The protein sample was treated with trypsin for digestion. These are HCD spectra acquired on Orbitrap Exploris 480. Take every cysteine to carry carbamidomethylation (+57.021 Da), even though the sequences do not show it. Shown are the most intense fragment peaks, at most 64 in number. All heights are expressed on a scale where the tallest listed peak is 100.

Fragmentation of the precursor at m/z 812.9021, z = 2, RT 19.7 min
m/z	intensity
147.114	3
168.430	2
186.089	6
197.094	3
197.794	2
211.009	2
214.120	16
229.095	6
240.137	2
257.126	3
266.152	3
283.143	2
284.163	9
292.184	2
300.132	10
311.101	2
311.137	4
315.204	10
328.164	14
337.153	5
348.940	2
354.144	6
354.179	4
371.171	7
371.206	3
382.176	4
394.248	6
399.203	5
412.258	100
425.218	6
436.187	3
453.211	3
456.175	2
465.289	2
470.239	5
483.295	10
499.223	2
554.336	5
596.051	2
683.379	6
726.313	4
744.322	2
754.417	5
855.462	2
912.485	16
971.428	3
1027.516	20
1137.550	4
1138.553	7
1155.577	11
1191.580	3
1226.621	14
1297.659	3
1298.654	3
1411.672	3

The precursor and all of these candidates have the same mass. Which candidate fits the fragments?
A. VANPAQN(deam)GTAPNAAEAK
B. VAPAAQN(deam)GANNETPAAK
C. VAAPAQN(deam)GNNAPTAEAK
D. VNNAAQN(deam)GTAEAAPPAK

VNNAAQN(deam)GTAEAAPPAK, labeled D. Matching the b and y ions to the spectrum gives 1 for A, 1 for B, 1 for C and 18 for D.

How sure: high
Marked peaks: 147.11 = y1 | 315.20 = y3 | 412.26 = y4 | 483.30 = y5 | 554.34 = y6 | 683.38 = y7 | 754.42 = y8 | 855.46 = y9 | 912.49 = y10 | 1027.52 = y11 | 1155.58 = y12 | 1226.62 = y13 | 1297.66 = y14 | 1411.67 = y15 | 214.12 = b2 | 328.16 = b3 | 399.20 = b4 | 470.24 = b5 | 394.25 = y4-H2O | 1137.55 = y12-H2O | 1138.55 = y12-NH3 | 197.09 = b2-NH3 | 311.14 = b3-NH3 | 382.18 = b4-NH3 | 453.21 = b5-NH3 | 371.21 = a4 | 186.09 = int NA | 229.10 = int NN | 240.14 = int AAP | 257.13 = int NAA | 266.15 = int APP | 300.13 = int NNA | 371.17 = int NNAA | 1298.65 = y14 13C